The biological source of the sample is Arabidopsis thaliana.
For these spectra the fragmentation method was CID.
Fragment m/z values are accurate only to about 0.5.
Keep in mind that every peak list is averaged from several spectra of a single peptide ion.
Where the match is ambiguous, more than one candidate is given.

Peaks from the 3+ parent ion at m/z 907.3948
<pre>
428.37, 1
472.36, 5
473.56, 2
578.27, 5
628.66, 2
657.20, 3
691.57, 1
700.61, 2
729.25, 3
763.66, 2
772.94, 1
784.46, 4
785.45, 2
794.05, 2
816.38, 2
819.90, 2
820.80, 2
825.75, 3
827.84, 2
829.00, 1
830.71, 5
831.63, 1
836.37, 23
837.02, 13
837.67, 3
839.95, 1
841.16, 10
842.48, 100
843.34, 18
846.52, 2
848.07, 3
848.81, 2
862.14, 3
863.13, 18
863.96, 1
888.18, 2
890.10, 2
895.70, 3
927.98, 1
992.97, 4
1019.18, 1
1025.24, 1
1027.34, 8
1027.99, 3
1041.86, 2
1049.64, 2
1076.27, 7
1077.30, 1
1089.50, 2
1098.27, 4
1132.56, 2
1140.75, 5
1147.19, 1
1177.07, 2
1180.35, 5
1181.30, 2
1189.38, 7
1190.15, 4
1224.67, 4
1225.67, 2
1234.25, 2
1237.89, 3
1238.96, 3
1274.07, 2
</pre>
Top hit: [+28.0313]-RSK[+28.0313]PIEEEETGSGSQS[+79.9663]GGES[+79.9663]PEAK[+28.0313] (low, 50%); or [+28.0313]-RSK[+28.0313]PIEEEETGSGS[+79.9663]QSGGES[+79.9663]PEAK[+28.0313] (very low, 25%); or [+28.0313]-RSK[+28.0313]PIEEEETGS[+79.9663]GSQSGGES[+79.9663]PEAK[+28.0313] (very low, 15%)
Fragment annotation under the best match: 472.36: y4; 473.56: y4 isotope; 836.37: b15++; 1076.27: b20-H3PO4++; 1189.38: b22-H3PO4++; 1224.67: b23-H3PO4++